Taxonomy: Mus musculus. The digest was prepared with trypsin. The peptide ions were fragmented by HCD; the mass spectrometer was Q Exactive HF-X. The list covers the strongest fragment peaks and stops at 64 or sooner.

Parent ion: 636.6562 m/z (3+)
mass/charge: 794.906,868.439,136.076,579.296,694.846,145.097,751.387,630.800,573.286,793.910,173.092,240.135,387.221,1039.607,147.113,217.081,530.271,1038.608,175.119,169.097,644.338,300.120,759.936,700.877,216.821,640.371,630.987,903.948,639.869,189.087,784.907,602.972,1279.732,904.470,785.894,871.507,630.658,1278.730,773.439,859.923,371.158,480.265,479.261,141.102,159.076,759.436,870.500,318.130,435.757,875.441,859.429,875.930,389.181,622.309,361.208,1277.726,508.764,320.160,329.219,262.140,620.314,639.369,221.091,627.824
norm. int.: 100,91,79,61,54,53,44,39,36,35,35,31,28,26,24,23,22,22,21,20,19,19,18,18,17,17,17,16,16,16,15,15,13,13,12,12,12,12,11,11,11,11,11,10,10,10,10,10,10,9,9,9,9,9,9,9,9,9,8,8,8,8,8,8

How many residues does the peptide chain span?
16 residues in total.

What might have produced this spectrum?
TAFSLKDEQDQNSLRR (0.99)

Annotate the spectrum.
175.119 → y1
773.439 → y6
387.221 → y6^2
508.764 → y8^2
573.286 → y9^2
630.800 → y10^2
694.846 → y11^2
751.387 → y12^2
794.906 → y13^2
530.271 → y13^3
868.439 → y14^2
579.296 → y14^3
602.972 → y15^3
173.092 → b2
320.160 → b3
785.894 → y13-H2O^2
859.429 → y14-H2O^2
859.923 → y14-NH3^2
389.181 → b4-H2O
145.097 → a2
630.658 → precursor-H2O^3
630.987 → precursor-NH3^3
329.219 → int. SLK